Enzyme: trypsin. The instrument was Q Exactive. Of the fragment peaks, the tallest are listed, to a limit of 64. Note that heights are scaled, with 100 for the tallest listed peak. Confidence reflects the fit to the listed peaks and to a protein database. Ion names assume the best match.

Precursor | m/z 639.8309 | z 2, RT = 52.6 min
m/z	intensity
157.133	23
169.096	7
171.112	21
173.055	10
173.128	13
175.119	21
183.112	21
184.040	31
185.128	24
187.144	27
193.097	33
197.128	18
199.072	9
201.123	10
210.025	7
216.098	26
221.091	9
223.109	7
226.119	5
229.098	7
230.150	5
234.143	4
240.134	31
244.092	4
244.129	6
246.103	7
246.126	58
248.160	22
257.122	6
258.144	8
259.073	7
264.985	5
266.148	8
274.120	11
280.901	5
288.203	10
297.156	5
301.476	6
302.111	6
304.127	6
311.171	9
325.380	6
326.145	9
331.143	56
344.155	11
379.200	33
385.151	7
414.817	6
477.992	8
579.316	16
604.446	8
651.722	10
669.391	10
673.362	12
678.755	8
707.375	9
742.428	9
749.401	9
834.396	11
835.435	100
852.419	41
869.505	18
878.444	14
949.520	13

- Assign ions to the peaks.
  y_8 = 835.435; b_3 = 331.143; y_3 = 379.200; y_2 = 248.160; b_2 = 171.112; y_5 = 579.316; int. GAQS = 344.155; y_6 = 707.375; int. GAQ = 257.122; y_2-H2O = 230.150

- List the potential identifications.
  AVC[+57.0215]LGAQSIMTK - 99%